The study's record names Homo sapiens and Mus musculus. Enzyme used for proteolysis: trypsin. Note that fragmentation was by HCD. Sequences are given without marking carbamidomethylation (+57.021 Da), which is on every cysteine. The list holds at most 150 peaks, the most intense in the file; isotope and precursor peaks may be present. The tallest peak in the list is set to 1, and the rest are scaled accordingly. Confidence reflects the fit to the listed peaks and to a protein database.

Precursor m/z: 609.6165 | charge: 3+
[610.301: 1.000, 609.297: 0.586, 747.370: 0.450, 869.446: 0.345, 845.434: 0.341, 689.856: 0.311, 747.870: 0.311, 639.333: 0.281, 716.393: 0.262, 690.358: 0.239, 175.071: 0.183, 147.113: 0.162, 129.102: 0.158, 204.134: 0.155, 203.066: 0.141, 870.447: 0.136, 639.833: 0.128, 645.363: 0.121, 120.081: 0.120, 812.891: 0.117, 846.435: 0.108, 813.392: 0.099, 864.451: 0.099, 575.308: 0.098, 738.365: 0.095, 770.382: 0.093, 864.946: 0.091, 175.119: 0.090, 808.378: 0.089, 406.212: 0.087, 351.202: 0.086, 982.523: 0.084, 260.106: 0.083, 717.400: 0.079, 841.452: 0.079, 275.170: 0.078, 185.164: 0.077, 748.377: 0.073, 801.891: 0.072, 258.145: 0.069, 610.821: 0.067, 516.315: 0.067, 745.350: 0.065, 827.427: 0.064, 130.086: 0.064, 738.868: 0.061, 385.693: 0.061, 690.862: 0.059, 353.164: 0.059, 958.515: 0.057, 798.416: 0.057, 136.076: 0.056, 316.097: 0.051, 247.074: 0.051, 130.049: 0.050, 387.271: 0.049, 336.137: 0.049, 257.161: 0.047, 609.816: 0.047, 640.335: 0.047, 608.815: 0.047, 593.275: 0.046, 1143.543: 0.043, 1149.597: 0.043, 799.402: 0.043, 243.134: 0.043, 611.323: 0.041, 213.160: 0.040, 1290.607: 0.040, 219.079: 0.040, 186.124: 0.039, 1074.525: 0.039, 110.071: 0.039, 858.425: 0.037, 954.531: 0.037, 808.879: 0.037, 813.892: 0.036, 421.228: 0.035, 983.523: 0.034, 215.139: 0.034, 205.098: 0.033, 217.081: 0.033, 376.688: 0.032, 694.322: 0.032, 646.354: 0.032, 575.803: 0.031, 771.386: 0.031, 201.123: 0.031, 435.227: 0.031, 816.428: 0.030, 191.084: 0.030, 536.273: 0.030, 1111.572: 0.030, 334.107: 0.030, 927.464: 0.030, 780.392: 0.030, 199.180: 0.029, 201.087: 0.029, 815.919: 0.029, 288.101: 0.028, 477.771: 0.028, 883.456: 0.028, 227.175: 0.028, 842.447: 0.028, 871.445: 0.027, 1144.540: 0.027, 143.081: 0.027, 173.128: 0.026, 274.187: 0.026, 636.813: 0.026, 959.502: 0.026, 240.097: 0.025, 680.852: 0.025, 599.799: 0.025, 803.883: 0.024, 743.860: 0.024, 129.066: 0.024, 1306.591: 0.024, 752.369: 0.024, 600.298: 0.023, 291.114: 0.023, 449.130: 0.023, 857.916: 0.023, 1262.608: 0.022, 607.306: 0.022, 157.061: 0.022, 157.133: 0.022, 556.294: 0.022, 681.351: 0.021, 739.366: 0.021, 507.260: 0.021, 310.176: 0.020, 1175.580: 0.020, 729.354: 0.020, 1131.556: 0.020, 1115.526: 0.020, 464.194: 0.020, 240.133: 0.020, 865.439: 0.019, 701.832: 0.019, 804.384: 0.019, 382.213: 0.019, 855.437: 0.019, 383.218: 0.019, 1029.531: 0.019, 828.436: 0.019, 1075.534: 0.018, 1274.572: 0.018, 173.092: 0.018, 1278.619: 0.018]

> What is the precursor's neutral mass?
Take the m/z, subtract 1.00728, multiply what remains by 3, and you get 1825.828 Da.

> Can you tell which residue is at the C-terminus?
Lysine, symbol K.

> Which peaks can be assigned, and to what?
147.11 [y(1)], 204.13 [y(2)], 351.20 [y(3)], 240.13 [y(5) 2+], 1149.60 [y(12)], 575.31 [y(12) 2+], 639.33 [y(14) 2+], 689.86 [y(15) 2+], 747.37 [y(16) 2+], 812.89 [y(17) 2+], 203.07 [b(2)], 334.11 [b(3)], 449.13 [b(4)], 129.10 [y(1)-H2O], 130.09 [y(1)-NH3], 186.12 [y(2)-H2O], 680.85 [y(15)-H2O 2+], 738.37 [y(16)-H2O 2+], 803.88 [y(17)-H2O 2+], 316.10 [b(3)-H2O], 175.07 [a(2)], 258.15 [internal-GSI], 120.08 [Imm-F], 639.83 [y(14) 2+ M+1], 640.34 [y(14) 2+ M+2], 681.35 [y(15)-H2O 2+ M+1], 690.36 [y(15) 2+ M+1], 690.86 [y(15) 2+ M+2], 738.87 [y(16)-H2O 2+ M+1], 739.37 [y(16)-H2O 2+ M+2], 747.87 [y(16) 2+ M+1], 748.38 [y(16) 2+ M+2], 804.38 [y(17)-H2O 2+ M+1], 813.39 [y(17) 2+ M+1], 813.89 [y(17) 2+ M+2]

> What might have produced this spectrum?
DSMDTGAGSIREAGGAFGK
Estimated confidence: secure

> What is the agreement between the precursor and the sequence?
That is an error of +0.7 ppm, since the calculated m/z is 609.6161.

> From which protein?
ATPase inhibitor, mitochondrial (Atp5if1, O35143, Mus musculus), residues 31 to 49.